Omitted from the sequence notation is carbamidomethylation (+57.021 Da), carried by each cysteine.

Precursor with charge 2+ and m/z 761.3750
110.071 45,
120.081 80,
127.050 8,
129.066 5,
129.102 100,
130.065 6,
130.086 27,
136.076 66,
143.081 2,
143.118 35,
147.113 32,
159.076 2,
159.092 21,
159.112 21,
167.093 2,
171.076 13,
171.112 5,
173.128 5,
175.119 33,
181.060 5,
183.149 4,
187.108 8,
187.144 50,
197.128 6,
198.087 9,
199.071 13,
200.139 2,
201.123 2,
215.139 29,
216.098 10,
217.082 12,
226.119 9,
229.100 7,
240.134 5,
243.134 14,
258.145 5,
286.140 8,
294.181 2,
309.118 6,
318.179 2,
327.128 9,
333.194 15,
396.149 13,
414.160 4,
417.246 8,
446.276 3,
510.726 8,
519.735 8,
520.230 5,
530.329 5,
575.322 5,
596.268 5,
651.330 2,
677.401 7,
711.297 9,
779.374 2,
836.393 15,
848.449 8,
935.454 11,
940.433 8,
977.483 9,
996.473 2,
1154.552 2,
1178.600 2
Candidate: ESQSLESSVELWK
How sure: 99%
Other possibilities: nothing close
Mods: none; Elemental formula: C66H104N16O25; Calculated mass: 1520.7359 Da; Mass error: -0.3 ppm; Intensity explained: 29%; Bonds covered: 7 of 12; Neutral mass: 1520.735 Da; Order not fixed by the main ion series: E1-S2, Q3-L5, S7-V9
Peaks accounted for:
110.071 45 [unknown],
120.081 80 [unknown],
127.050 8 [unknown],
129.066 5 [unknown],
129.102 100 [y1-H2O],
130.065 6 [unknown],
130.086 27 [y1-NH3],
136.076 66 [unknown],
143.081 2 [unknown],
143.118 35 [unknown],
147.113 32 [y1],
159.076 2 [unknown],
159.092 21 [immonium W],
159.112 21 [unknown],
167.093 2 [unknown],
171.076 13 [unknown],
171.112 5 [unknown],
173.128 5 [unknown],
175.119 33 [unknown],
181.060 5 [unknown],
183.149 4 [unknown],
187.108 8 [unknown],
187.144 50 [unknown],
197.128 6 [unknown],
198.087 9 [unknown],
199.071 13 [b2-H2O],
200.139 2 [unknown],
201.123 2 [unknown],
215.139 29 [unknown],
216.098 10 [unknown],
217.082 12 [b2],
226.119 9 [unknown],
229.100 7 [unknown],
240.134 5 [unknown],
243.134 14 [unknown],
258.145 5 [unknown],
286.140 8 [unknown],
294.181 2 [unknown],
309.118 6 [unknown],
318.179 2 [unknown],
327.128 9 [b3-H2O],
333.194 15 [y2],
396.149 13 [unknown],
414.160 4 [b4-H2O],
417.246 8 [unknown],
446.276 3 [y3],
510.726 8 [unknown],
519.735 8 [unknown],
520.230 5 [unknown],
530.329 5 [unknown],
575.322 5 [y4],
596.268 5 [unknown],
651.330 2 [unknown],
677.401 7 [unknown],
711.297 9 [unknown],
779.374 2 [unknown],
836.393 15 [unknown],
848.449 8 [y7],
935.454 11 [unknown],
940.433 8 [unknown],
977.483 9 [y8],
996.473 2 [unknown],
1154.552 2 [unknown],
1178.600 2 [unknown]

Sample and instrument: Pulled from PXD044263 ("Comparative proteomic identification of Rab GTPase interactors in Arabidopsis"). The specimen is from Arabidopsis thaliana. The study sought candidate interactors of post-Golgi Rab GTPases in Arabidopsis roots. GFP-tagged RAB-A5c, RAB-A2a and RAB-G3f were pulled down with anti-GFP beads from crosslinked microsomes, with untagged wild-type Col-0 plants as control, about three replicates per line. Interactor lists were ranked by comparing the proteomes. Recorded for this sample: strain: Col-0; material: roots; treatment: naphthyl acetic acid; dose: 5 µM; time: 3 days after treatment (17 days growth); medium: 0.3x Murashige and Skoog, 1% sucrose, liquid; extract: anti-GFP co-immunoprecipitation of crosslinked microsomes. Digestion enzyme: trypsin. Recorded on Q Exactive.